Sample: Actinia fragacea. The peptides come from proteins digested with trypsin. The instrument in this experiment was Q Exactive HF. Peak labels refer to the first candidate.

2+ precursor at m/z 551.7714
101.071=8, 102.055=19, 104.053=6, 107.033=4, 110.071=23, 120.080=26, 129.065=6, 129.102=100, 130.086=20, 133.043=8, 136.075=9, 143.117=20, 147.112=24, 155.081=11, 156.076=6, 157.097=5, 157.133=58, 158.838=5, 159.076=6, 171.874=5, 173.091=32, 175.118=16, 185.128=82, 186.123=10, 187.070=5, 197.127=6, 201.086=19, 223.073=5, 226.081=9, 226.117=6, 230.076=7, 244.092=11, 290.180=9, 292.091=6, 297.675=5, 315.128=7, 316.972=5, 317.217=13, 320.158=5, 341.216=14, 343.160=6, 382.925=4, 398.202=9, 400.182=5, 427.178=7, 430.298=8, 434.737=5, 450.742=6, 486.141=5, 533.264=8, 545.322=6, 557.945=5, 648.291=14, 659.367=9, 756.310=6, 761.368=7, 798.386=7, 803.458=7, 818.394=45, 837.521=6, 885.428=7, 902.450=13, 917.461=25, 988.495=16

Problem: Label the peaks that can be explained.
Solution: y1 +K 147.112 | y3 +GI 317.217 | y4 +L 430.298 | y5 +D 545.322 | y6 +N 659.367 | y8 +NE 902.450 | b2 +AE 201.086 | b3 +N 315.128 | y1-H2O 129.102 | y1-NH3 130.086 | y8-NH3 885.428 | a2 173.091 | imm. E 102.055

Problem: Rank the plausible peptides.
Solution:
  AENENDLGIK [confident]